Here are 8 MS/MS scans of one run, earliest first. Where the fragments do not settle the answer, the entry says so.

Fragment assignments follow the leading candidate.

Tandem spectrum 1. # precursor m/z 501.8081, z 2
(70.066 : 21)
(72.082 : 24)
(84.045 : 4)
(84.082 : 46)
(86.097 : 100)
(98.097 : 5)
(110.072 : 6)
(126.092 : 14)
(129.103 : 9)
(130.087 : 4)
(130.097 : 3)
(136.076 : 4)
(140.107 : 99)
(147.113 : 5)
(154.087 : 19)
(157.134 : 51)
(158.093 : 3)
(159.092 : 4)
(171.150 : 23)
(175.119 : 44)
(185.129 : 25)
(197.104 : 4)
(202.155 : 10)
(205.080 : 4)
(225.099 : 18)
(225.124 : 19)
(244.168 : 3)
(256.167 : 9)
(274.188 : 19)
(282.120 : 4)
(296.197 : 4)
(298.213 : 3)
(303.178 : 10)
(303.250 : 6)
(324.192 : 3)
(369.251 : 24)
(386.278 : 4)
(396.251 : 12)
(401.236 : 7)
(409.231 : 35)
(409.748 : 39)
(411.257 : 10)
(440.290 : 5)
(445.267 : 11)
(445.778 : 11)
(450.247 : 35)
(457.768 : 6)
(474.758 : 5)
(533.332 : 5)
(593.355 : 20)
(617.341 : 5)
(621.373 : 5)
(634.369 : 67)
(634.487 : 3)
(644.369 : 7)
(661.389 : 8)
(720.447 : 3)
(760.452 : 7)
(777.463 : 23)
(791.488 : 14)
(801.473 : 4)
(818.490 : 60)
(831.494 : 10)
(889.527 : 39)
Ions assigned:
84.045 → imm(Q-17)
86.097 → imm(L/I)
157.134 → a2
158.093 → y1-17
175.119 → y1
185.129 → b2
256.167 → internal AK[Propionyl]
303.178 → y2
369.251 → b3
401.236 → y5-17^2+
409.748 → y5^2+
440.290 → internal AK[Propionyl]K[Propionyl]
445.267 → y6^2+
450.247 → y3
617.341 → y4-17
634.369 → y4
818.490 → y5
889.527 → y6
Match: LAK[Propionyl]K[Propionyl]FQR (90%)
Precursor error: -0.6 ppm
Cleavages seen: 6 of 6
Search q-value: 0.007
Protein: DNA mismatch repair protein Msh2 (MSH2, P43246)
Residues: 390-396
Measured neutral mass: 1001.602 Da

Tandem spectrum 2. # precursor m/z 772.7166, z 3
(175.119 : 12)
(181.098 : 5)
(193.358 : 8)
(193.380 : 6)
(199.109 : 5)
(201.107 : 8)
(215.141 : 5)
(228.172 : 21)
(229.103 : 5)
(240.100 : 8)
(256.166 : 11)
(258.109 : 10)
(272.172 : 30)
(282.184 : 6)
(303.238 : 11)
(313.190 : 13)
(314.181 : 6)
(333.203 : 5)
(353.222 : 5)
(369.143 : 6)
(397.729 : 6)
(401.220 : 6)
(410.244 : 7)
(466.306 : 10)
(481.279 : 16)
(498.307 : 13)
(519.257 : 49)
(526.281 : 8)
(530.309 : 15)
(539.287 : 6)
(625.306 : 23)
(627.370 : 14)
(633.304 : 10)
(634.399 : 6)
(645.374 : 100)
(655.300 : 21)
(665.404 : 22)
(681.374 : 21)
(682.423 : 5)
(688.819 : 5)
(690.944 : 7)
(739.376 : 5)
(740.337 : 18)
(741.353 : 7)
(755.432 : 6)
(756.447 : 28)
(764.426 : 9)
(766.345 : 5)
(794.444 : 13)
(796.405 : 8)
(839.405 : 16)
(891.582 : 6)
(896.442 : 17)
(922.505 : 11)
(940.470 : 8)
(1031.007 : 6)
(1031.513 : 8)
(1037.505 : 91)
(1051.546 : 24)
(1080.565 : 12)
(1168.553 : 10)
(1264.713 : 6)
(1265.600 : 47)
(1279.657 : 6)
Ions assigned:
175.119 → y1
181.098 → internal PT-18
199.109 → internal PT
201.107 → y3^2+
228.172 → a2
229.103 → internal PM
240.100 → internal EQ-18
256.166 → b2
258.109 → internal EQ
272.172 → y2
313.190 → b3
333.203 → b6^2+
353.222 → internal PAK[Propionyl]
397.729 → b7^2+
401.220 → y3
410.244 → b4
481.279 → b5
519.257 → y9^2+
526.281 → b9^2+
625.306 → y5
633.304 → y11^2+
665.404 → b6
688.819 → y12-18^2+
739.376 → b13^2+
740.337 → y6
794.444 → b7
839.405 → y7
922.505 → b8
940.470 → y8
1031.007 → y18^2+
1031.513 → y18^2+ isotope
1037.505 → y9
1051.546 → b9
1168.553 → y10
1265.600 → y11
1279.657 → b11
Match: [Propionyl]-KAGPAK[Propionyl]EQEPMPTVDSHEPR (85%)
Precursor error: +2.7 ppm
Cleavages seen: 17 of 19
Protein: Jupiter microtubule associated homolog 2 (JPT2, Q9H910)
Residues: 147-166
Measured neutral mass: 2315.128 Da

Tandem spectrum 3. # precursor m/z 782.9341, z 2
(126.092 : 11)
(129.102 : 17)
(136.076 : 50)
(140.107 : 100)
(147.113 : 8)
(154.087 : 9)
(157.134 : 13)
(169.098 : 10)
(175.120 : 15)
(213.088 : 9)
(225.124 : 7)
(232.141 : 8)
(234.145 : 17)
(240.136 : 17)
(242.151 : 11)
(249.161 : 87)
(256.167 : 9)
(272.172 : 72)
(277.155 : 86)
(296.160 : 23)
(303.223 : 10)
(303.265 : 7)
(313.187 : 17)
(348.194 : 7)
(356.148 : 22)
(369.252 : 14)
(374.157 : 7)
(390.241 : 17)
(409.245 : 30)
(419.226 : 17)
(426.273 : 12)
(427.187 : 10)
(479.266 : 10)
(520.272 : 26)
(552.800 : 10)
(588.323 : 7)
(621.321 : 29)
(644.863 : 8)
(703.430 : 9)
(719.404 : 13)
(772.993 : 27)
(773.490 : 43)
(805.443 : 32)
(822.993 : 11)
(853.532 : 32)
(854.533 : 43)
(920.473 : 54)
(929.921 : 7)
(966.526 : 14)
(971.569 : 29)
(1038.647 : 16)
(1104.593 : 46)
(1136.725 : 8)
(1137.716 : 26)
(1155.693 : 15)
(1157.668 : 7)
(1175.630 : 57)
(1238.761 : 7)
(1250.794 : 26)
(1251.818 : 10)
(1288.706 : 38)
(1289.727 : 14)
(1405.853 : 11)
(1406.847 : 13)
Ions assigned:
129.102 → y1-18
136.076 → imm(Y)
147.113 → y1
234.145 → y2
249.161 → a2
256.167 → internal AK[Propionyl]
277.155 → b2
348.194 → internal YLA
369.252 → internal LAK[Propionyl]
390.241 → b3
419.226 → y4
520.272 → y5
552.800 → y9^2+
588.323 → y10^2+
621.321 → y6
644.863 → y11^2+
805.443 → y7
920.473 → y8
1104.593 → y9
1175.630 → y10
1288.706 → y11
Match: IYLAK[Propionyl]DK[Propionyl]TTGQSK (90%)
Precursor error: +1.8 ppm
Cleavages seen: 10 of 12
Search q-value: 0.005
Protein: Eukaryotic translation initiation factor 3 subunit G (EIF3G, O75821)
Residues: 268-280
Measured neutral mass: 1563.854 Da

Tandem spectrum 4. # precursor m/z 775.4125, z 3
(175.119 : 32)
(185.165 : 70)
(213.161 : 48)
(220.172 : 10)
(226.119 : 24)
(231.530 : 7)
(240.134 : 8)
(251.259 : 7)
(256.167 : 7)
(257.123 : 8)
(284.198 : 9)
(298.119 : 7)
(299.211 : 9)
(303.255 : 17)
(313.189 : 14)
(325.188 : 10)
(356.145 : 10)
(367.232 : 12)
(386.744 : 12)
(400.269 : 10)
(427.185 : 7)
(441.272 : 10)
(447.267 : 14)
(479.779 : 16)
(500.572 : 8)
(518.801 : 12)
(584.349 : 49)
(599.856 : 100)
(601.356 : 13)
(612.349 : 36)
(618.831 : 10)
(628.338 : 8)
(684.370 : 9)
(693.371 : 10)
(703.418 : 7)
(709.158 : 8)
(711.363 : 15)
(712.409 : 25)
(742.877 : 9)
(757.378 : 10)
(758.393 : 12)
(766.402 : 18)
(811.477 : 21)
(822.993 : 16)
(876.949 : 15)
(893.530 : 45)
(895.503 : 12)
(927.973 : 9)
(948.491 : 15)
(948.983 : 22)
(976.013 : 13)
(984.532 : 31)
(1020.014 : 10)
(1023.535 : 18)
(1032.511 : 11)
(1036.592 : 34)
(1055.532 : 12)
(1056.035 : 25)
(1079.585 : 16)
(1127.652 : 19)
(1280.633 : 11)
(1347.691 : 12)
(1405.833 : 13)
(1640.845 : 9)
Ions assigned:
185.165 → a2
213.161 → b2
257.123 → internal AGQ
284.198 → b3
400.269 → y3
447.267 → y7^2+
612.349 → y5
876.949 → y15^2+
893.530 → y7
1020.014 → y18^2+
1023.535 → y19-64^2+
1055.532 → y19^2+
1056.035 → y19^2+ isotope
1079.585 → y9
1280.633 → y11-17
Match: VLAGQTLDINM[Oxidation]AGEPK[Propionyl]PDRPK with an M+2 precursor (40%)
Measured neutral mass: 2323.216 Da (M+2 peak)

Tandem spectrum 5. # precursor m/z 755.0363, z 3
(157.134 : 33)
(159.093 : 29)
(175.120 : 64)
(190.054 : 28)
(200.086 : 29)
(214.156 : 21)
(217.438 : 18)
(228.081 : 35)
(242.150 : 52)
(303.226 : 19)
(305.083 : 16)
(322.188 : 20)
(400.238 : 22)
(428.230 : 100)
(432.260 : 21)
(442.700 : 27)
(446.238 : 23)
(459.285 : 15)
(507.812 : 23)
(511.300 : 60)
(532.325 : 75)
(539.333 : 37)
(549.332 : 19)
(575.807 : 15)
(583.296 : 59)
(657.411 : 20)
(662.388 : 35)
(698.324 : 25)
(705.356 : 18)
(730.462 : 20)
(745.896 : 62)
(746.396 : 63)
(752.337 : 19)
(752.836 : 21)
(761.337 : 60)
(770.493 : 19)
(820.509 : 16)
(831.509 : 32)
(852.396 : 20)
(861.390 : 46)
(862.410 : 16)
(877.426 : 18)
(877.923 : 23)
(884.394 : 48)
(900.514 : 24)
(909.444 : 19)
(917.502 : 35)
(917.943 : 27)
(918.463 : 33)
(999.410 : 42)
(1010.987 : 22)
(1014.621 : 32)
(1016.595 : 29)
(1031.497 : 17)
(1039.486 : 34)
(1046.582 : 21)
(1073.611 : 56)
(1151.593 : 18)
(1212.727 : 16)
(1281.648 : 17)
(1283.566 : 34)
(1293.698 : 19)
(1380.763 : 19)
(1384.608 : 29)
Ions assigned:
157.134 → a1
159.093 → imm(W)
175.120 → y1
214.156 → a2
242.150 → b2
400.238 → a3
428.230 → b3
442.700 → y8^2+
446.238 → y4
575.807 → b10^2+
583.296 → y5
698.324 → y6
752.337 → y14-18^2+
752.836 → y14-17^2+
761.337 → y14^2+
852.396 → y16-18^2+
861.390 → y16^2+
884.394 → y8
917.943 → y17^2+
999.410 → y9
1010.987 → y18^2+
1039.486 → y19^2+
1283.566 → y12
1384.608 → y13
Match: K[Propionyl]GWLSLHTGNLDGEDHAAER with an M+1 precursor (75%)
Measured neutral mass: 2262.087 Da (M+1 peak)

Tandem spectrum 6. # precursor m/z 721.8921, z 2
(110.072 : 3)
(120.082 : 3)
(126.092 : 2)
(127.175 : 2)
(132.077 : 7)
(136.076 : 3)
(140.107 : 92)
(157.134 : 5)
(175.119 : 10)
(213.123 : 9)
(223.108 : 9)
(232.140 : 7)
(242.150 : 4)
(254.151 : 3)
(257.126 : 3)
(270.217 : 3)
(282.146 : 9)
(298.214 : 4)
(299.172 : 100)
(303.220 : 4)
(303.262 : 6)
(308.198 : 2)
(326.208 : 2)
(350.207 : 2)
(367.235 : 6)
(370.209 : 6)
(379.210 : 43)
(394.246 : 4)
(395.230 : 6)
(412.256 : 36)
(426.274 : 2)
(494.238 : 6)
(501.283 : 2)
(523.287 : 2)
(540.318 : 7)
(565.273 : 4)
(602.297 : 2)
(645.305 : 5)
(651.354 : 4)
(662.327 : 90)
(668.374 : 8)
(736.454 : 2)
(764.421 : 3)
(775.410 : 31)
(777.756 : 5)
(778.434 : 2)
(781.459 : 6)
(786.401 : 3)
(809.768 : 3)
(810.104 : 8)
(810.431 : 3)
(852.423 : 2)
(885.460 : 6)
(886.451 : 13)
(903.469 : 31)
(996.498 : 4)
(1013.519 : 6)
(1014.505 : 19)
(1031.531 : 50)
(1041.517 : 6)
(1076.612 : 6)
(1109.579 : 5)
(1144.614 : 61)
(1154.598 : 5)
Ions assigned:
120.082 → imm(F)
175.119 → y1
232.140 → y2
242.150 → internal LQ
257.126 → internal QQ
270.217 → internal K[Propionyl]L-28
282.146 → b2-17
298.214 → internal K[Propionyl]L
299.172 → b2
370.209 → internal LQQ
379.210 → y3
394.246 → b3-18
395.230 → b3-17
412.256 → b3
426.274 → internal K[Propionyl]LQ
494.238 → y4
523.287 → b4-17
540.318 → b4
565.273 → y5
645.305 → y6-17
662.327 → y6
668.374 → b5
775.410 → y7
781.459 → b6
885.460 → y8-18
886.451 → y8-17
903.469 → y8
1013.519 → y9-18
1014.505 → y9-17
1031.531 → y9
1144.614 → y10
Match: NK[Propionyl]LQQLPADFGR (90%)
Precursor error: +1.3 ppm
Cleavages seen: 10 of 11
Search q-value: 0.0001
Protein: Leucine-rich repeat-containing protein 59 (LRRC59, Q96AG4)
Residues: 72-83
Measured neutral mass: 1441.770 Da

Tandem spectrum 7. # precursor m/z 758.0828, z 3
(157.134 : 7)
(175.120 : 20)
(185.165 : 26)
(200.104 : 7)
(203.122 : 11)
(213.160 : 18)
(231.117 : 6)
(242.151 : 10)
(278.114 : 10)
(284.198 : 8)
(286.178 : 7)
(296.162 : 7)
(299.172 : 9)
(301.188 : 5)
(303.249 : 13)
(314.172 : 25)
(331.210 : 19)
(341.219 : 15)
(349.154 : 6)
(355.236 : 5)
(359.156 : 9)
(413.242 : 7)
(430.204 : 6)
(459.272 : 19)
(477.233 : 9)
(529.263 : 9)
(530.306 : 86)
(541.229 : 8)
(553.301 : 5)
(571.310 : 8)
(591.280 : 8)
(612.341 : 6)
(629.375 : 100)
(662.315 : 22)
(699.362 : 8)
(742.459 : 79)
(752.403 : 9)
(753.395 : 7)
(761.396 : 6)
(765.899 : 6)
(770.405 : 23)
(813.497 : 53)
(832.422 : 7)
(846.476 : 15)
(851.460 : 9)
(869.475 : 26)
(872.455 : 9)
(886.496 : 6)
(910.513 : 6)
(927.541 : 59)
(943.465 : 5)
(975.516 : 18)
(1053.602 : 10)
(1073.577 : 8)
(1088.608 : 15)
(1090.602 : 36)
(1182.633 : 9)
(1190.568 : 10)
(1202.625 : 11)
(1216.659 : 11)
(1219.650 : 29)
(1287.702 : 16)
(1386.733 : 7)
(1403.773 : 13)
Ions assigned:
175.120 → y1
185.165 → a2
200.104 → internal QA
213.160 → b2
242.151 → internal LQ
278.114 → internal YN
284.198 → internal VK[Propionyl]
286.178 → internal K[Propionyl]E-28
296.162 → internal K[Propionyl]E-18
299.172 → internal QAV
314.172 → internal K[Propionyl]E
331.210 → y3
341.219 → b3
349.154 → internal YNA
355.236 → internal AVK[Propionyl]
359.156 → internal QTE
413.242 → internal VK[Propionyl]E
459.272 → y4
477.233 → internal K[Propionyl]EY
530.306 → y5
553.301 → b5-18
571.310 → b5
591.280 → internal K[Propionyl]EYN
629.375 → y6
742.459 → y7
752.403 → precursor-17^3+
765.899 → b13^2+
770.405 → b7
813.497 → y8
869.475 → b8
910.513 → y9-17
927.541 → y9
1053.602 → b9
1073.577 → y10-17
1090.602 → y10
1182.633 → b10
1202.625 → y11-17
1219.650 → y11
1386.733 → y12-17
1403.773 → y12
Match: VLQTEQAVK[Propionyl]EYNALVAQGVR (90%)
Precursor error: +1.9 ppm
Cleavages seen: 15 of 19
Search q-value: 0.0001
Protein: Mth938 domain-containing protein (AAMDC, Q9H7C9)
Residues: 94-113
Measured neutral mass: 2271.227 Da

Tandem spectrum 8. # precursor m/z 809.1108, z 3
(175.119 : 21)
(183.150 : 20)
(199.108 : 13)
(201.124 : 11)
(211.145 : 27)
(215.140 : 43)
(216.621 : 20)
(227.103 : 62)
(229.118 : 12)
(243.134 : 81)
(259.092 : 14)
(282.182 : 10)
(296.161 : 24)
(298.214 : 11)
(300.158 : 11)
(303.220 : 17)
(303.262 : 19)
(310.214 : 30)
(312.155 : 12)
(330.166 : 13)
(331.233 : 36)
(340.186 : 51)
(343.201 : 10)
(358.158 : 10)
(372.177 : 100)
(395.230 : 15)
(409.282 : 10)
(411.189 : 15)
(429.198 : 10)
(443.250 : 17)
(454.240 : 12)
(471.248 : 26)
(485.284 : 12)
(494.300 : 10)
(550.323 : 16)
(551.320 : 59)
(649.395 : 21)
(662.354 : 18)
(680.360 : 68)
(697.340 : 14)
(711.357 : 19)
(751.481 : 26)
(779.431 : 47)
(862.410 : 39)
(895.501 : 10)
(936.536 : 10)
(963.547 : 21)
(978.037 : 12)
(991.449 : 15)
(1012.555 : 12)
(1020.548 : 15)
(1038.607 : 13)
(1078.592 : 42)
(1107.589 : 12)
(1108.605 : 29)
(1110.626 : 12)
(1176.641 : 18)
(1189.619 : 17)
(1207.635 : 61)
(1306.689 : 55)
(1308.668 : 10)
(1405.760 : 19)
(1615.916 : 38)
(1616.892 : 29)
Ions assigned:
183.150 → internal LP-28
199.108 → internal PE-28
201.124 → internal EV-28
211.145 → internal LP
215.140 → a2
227.103 → internal PE
229.118 → internal EV
243.134 → b2
259.092 → internal EE
300.158 → internal DK[Propionyl]
310.214 → internal PLV
331.233 → y2
340.186 → internal PEL
358.158 → internal EEV
372.177 → b3
409.282 → internal PLVV
411.189 → internal EDK[Propionyl]-18
429.198 → internal EDK[Propionyl]
443.250 → a4
471.248 → b4
494.300 → y3
550.323 → internal PELPL
551.320 → y4
649.395 → internal PELPLV
662.354 → y5-18
680.360 → y5
697.340 → b6
779.431 → y6
963.547 → y7
978.037 → y16^2+
1020.548 → b9
1078.592 → y8
1189.619 → y9-18
1207.635 → y9
1306.689 → y10
1405.760 → y11
1615.916 → y13
Match: IEEVPELPLVVEDK[Propionyl]VEGYK[Propionyl]K (90%)
Precursor error: +2.7 ppm
Cleavages seen: 15 of 19
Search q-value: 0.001
Protein: Large ribosomal subunit protein uL4 (RPL4, P36578)
Residues: 144-163
Measured neutral mass: 2424.311 Da

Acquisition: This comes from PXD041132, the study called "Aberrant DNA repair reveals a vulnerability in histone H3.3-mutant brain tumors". Source species: Homo sapiens. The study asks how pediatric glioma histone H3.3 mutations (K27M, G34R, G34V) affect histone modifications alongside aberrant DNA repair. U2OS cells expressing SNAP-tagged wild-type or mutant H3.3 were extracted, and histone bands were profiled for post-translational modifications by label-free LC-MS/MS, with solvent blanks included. The sample: strain: U2OS; material: cells (histone gel bands from total extract). The protein sample was treated with trypsin for digestion. Mass spectrometer: Q Exactive HF. Fragmentation method: HCD.